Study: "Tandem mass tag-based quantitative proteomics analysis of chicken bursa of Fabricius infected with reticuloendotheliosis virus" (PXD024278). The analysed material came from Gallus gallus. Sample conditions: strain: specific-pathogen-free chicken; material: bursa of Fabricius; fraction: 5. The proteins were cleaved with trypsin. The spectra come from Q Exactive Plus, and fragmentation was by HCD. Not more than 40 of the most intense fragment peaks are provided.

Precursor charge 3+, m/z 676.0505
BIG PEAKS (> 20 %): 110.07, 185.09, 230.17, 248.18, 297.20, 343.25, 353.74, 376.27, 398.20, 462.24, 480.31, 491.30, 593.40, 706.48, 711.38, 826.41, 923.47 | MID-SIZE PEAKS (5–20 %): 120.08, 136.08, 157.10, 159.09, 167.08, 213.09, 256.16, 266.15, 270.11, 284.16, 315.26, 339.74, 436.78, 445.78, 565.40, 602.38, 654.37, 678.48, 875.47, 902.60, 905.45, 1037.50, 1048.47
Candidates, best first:
* (+229.16)-IHLLPSVNPDGYDK(+229.16): 99%
Mass error: -0.2 ppm
Intensity explained: 90%
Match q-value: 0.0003
Annotation: imm(H) (110.07) | imm(Y) (136.08) | int PS-CO (157.10) | int PS-H2O (167.08) | int PS (185.09) | int PD (213.09) | whole tag (230.17) | int PSV-H2O (266.15) | int PDG (270.11) | int PSV (284.16) | b3²⁺ (297.20) | a1 (315.26) | b1 (343.25) | b4²⁺ (353.74) | y1 (376.27) | int PSVN (398.20) | b6-H2O²⁺ (436.78) | b6²⁺ (445.78) | y6²⁺ (462.24) | b2 (480.31) | y2 (491.30) | a3 (565.40) | b3 (593.40) | y3 (654.37) | a4 (678.48) | b4 (706.48) | y4 (711.38) | y5 (826.41) | y6-H2O (905.45) | y6 (923.47) | y7 (1037.50)